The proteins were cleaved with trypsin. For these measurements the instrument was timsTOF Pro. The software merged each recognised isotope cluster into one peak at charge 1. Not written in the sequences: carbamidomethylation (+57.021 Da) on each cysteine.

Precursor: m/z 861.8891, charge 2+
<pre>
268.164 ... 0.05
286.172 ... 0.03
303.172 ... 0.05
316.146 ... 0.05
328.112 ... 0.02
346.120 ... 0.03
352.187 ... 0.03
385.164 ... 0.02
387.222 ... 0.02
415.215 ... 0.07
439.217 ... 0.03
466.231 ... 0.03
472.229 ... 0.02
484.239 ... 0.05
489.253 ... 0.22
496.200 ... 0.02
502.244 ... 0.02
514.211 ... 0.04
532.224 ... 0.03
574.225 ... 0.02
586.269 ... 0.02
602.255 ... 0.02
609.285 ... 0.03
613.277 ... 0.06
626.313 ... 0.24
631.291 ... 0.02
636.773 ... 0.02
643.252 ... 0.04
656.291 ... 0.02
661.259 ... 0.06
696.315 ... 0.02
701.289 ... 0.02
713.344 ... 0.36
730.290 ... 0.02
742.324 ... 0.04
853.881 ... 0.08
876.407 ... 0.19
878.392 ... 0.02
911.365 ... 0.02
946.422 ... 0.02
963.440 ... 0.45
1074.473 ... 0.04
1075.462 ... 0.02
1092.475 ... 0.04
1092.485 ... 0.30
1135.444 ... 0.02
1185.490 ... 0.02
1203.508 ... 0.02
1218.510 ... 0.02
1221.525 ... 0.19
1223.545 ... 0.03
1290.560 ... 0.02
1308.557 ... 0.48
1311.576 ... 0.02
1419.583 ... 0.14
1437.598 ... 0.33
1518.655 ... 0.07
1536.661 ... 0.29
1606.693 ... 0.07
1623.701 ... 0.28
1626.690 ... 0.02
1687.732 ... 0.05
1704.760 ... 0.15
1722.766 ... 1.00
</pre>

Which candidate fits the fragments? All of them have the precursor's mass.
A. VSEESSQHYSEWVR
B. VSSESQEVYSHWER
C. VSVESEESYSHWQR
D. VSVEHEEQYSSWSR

C, i.e. VSVESEESYSHWQR.

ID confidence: very strong, 99%
Identified fragments:
m/z 303.172: y2
m/z 489.253: y3
m/z 626.313: y4
m/z 713.344: y5
m/z 876.407: y6
m/z 963.440: y7
m/z 1092.485: y8
m/z 1221.525: y9
m/z 1308.557: y10
m/z 1437.598: y11
m/z 1536.661: y12
m/z 1623.701: y13
m/z 286.172: b3
m/z 415.215: b4
m/z 502.244: b5
m/z 631.291: b6
m/z 472.229: y3-17
m/z 609.285: y4-17
m/z 696.315: y5-17
m/z 946.422: y7-17
m/z 1074.473: y8-18
m/z 1075.462: y8-17
m/z 1203.508: y9-18
m/z 602.255: y9-18^2+
m/z 1290.560: y10-18
m/z 1419.583: y11-18
m/z 1518.655: y12-18
m/z 268.164: b3-18
m/z 484.239: b5-18
m/z 613.277: b6-18
m/z 742.324: b7-18
m/z 387.222: a4
m/z 1722.766: parent
m/z 316.146: int SVE